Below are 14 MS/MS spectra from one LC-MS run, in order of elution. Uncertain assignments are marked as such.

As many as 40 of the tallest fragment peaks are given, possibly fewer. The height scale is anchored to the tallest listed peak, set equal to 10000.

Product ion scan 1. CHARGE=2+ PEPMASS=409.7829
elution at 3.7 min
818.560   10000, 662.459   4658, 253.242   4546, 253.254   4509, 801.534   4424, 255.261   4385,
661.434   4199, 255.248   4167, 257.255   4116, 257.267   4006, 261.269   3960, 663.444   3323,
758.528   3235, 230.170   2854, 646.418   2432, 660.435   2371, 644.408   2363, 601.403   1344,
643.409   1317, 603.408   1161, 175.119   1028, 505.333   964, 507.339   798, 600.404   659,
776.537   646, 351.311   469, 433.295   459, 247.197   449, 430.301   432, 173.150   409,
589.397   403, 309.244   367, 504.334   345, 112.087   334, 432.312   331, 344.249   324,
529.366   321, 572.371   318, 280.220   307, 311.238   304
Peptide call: no peptide assigned

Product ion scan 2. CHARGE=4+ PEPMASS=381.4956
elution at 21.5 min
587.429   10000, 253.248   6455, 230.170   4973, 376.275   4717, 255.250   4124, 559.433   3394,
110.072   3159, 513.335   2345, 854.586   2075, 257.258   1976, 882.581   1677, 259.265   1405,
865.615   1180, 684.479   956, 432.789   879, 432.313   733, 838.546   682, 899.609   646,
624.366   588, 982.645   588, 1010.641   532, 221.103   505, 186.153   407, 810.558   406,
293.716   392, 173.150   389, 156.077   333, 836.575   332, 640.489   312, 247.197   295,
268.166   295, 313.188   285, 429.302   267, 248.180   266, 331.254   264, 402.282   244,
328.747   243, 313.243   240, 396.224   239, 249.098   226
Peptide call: [TMT6plex]-K[TMT6plex]PPTQHK[TMT6plex] (likely, 75%); else anything else (unlikely, 25%)
Fragment ions:
- y1, 376.275
- y2, 513.335
- b1, 587.429
- b2, 684.479
- b4, 882.581
- b5, 1010.641
- y3-NH3, 624.366
- b4-H2O 2+, 432.789
- a1, 559.433
- a4, 854.586
- a5, 982.645
- Imm-H, 110.072
- whole tag, 230.170

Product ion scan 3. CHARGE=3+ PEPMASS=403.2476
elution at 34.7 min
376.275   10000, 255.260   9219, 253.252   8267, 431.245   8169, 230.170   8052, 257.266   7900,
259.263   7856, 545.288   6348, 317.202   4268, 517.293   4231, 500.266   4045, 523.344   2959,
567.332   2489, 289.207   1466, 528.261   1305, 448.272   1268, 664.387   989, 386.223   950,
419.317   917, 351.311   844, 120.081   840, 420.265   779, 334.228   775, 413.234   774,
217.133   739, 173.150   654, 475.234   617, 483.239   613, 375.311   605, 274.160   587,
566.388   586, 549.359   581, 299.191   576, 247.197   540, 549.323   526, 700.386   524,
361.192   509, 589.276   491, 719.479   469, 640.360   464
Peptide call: no peptide assigned

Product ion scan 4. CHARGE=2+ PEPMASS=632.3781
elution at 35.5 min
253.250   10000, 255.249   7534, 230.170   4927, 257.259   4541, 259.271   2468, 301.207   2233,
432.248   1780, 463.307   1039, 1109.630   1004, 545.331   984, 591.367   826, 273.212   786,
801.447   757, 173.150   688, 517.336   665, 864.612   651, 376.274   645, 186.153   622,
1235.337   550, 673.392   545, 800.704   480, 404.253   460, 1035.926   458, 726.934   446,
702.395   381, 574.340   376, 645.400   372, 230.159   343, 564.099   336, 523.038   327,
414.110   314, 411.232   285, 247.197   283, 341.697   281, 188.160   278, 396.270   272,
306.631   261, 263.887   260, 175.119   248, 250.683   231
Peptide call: [TMT6plex]-AMLQQSK[TMT6plex] (probable, 90%)
Fragment ions:
- y1, 376.274
- y2, 463.307
- y3, 591.367
- b1, 301.207
- b2, 432.248
- b3, 545.331
- b4, 673.392
- b5, 801.447
- y3-NH3, 574.340
- y4-NH3, 702.395
- a1, 273.212
- a2, 404.253
- a3, 517.336
- a4, 645.400
- whole tag, 230.170

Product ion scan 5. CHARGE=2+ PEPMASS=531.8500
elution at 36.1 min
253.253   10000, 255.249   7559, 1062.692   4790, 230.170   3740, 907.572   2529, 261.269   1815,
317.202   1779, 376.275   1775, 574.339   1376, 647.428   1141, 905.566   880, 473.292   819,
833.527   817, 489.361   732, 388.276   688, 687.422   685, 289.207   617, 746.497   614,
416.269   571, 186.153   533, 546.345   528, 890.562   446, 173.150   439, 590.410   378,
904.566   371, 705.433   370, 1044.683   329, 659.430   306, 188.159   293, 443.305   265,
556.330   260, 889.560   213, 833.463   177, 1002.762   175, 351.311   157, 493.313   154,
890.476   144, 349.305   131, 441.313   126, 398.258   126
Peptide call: unassigned

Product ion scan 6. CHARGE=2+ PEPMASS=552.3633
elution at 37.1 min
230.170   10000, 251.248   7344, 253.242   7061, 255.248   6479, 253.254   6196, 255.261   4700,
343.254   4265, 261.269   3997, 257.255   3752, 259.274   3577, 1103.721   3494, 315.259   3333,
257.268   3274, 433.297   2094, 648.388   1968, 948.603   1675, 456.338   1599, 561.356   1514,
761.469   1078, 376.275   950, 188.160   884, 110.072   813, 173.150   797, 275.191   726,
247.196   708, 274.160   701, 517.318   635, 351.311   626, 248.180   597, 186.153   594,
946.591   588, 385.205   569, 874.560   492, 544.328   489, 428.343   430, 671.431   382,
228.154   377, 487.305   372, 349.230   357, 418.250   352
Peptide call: [TMT6plex]-IGSALGK[TMT6plex] (possible, 40%); else anything else (possible, 60%)
Fragment ions:
- y1, 376.275
- y2, 433.297
- y6, 761.469
- b1, 343.254
- b3, 487.305
- b5, 671.431
- a1, 315.259
- parent, 1103.721
- whole tag, 230.170

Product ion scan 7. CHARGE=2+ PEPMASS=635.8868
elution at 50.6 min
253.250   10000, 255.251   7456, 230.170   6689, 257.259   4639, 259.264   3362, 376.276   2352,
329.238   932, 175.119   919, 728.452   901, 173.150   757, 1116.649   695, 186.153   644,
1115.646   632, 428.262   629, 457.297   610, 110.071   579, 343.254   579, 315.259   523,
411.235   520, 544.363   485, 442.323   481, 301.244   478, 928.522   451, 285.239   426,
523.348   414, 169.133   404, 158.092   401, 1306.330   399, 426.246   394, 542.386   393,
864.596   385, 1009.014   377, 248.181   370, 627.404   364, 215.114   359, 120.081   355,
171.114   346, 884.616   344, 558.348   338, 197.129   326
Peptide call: no reliable match

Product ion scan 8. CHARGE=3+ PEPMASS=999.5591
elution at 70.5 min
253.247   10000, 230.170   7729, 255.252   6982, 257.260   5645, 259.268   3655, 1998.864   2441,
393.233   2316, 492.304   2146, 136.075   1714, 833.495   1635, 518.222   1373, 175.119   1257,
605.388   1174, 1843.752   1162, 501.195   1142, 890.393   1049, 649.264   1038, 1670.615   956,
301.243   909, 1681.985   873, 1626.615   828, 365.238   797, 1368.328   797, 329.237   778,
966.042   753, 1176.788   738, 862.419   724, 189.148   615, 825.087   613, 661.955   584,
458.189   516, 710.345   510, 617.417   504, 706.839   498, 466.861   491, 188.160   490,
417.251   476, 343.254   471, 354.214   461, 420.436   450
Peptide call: [TMT6plex]-YVLLDYAPGTSNDK[TMT6plex]VLYGPTPVR (possible, 60%); else anything else (possible, 40%)
Fragment ions:
- y1, 175.119
- b1, 393.233
- b2, 492.304
- b3, 605.388
- b5, 833.495
- y3-NH3, 354.214
- a1, 365.238
- Imm-Y, 136.075
- whole tag, 230.170

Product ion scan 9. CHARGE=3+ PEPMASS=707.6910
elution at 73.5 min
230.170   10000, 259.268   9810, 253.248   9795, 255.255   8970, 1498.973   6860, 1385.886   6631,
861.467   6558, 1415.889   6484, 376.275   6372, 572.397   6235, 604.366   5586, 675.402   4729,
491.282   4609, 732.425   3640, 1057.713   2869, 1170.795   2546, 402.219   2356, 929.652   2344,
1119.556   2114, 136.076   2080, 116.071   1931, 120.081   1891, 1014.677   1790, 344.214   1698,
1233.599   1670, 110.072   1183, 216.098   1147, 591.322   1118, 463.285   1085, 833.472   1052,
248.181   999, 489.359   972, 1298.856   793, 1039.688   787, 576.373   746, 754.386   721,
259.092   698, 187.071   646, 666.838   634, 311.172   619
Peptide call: unknown

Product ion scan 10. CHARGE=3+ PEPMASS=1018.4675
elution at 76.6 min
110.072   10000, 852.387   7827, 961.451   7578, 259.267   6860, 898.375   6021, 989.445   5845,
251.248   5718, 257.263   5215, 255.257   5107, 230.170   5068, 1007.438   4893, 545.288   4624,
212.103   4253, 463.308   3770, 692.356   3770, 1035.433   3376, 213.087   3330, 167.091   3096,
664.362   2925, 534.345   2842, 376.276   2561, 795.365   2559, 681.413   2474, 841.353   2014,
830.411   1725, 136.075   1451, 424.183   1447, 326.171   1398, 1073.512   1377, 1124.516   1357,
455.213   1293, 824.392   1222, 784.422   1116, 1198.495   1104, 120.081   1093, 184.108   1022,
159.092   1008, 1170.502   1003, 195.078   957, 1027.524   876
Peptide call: unknown

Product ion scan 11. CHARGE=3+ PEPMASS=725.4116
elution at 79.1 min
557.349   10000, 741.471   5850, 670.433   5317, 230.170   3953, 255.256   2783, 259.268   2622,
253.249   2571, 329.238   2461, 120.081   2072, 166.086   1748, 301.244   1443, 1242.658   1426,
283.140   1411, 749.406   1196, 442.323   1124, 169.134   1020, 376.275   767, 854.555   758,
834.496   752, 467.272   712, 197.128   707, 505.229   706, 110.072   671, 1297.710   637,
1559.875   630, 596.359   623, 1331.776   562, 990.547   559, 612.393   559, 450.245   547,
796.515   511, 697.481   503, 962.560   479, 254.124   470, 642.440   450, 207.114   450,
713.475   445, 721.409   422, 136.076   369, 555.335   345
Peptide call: unknown

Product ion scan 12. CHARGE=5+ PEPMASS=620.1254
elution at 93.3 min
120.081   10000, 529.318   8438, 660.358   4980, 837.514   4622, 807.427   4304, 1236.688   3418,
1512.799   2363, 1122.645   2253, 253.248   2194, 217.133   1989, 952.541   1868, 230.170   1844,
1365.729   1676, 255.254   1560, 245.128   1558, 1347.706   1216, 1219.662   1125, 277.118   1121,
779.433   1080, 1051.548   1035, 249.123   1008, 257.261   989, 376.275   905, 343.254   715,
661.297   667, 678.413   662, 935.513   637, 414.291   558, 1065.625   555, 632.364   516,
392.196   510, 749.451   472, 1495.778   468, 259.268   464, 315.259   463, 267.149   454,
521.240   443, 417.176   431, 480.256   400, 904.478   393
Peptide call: unidentified

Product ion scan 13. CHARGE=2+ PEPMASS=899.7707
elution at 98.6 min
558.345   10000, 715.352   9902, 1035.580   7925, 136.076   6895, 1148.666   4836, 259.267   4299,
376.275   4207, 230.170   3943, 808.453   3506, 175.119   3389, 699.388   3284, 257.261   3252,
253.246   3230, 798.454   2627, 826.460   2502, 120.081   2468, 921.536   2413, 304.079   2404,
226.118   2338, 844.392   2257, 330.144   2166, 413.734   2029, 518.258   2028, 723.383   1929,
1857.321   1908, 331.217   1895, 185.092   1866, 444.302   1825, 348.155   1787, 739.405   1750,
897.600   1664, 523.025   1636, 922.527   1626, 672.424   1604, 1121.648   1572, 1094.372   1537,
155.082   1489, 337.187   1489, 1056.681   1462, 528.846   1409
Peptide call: no reliable match

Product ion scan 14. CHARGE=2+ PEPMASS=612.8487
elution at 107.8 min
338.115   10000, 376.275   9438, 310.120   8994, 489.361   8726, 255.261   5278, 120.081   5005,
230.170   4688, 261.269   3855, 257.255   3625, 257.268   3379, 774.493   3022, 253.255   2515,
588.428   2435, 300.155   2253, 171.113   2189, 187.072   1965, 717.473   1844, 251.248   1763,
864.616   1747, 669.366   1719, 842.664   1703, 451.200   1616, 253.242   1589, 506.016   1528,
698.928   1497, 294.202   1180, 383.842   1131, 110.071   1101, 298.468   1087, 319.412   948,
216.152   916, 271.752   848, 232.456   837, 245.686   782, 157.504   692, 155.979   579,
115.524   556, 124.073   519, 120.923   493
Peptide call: no confident match

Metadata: Derived from Lathyrus oleraceus subsp. oleraceus. Conditions of this sample: material: seed protein isolate. The peptides come from proteins digested with trypsin. Acquired on Q Exactive.